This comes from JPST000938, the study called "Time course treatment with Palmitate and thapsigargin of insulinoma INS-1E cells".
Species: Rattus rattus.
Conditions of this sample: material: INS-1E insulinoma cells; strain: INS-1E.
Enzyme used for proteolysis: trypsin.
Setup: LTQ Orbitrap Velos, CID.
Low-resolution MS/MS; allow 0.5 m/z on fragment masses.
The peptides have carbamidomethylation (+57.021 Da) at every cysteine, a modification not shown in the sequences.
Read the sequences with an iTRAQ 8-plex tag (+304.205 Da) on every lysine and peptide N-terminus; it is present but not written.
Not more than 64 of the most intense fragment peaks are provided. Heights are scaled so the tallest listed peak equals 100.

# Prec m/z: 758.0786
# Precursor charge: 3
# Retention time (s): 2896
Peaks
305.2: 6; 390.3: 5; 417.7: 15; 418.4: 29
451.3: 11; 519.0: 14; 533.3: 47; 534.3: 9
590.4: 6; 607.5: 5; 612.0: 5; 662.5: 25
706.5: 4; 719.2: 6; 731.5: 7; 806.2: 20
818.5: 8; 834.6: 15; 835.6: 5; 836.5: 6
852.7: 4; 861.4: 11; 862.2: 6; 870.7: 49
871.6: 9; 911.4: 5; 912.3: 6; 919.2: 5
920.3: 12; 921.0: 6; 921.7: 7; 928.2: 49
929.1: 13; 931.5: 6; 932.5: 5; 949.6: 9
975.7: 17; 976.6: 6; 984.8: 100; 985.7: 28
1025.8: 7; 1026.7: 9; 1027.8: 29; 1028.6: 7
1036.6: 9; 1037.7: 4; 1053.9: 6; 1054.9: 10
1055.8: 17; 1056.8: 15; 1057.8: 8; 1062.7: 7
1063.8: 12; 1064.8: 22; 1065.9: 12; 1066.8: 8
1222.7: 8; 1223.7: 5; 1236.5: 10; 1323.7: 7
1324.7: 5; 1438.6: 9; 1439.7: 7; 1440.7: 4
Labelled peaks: 451.3 y(1) +K, 607.5 y(2) +R, 706.5 y(3) +V, 834.6 y(4) +Q, 417.7 y(4)(2+), 1036.6 y(6) +SD, 519.0 y(6)(2+), 1222.7 y(8) +GE, 612.0 y(8)(2+), 719.2 y(10)(2+) +LT, 806.2 y(12)(2+) +SS, 870.7 y(13)(2+) +E, 928.2 y(14)(2+) +D, 418.4 b(1) +I, 533.3 b(2) +D, 836.5 b(5) +ESS, 1236.5 b(9), 1438.6 b(11) +SD, 590.4 y(2)-NH3, 731.5 b(4)-H2O, 818.5 b(5)-H2O, 390.3 a(1), 949.6 y(5) or b(6), 534.3 b(2)+i, 835.6 y(4)+i, 1037.7 y(6)+i, 1223.7 y(8)+i, 1439.7 b(11)+i
Candidates, best first:
1. IDESSLTGESDQVRK - 0.99
Elemental formula: C81[13C]14H162N26[15N]2O35
Theoretical neutral mass: 2271.2168 Da
Bonds covered: 10 of 14
Source protein: Plasma membrane calcium-transporting ATPase 2 (Atp2b2, P11506)
Measured neutral mass: 2271.214 Da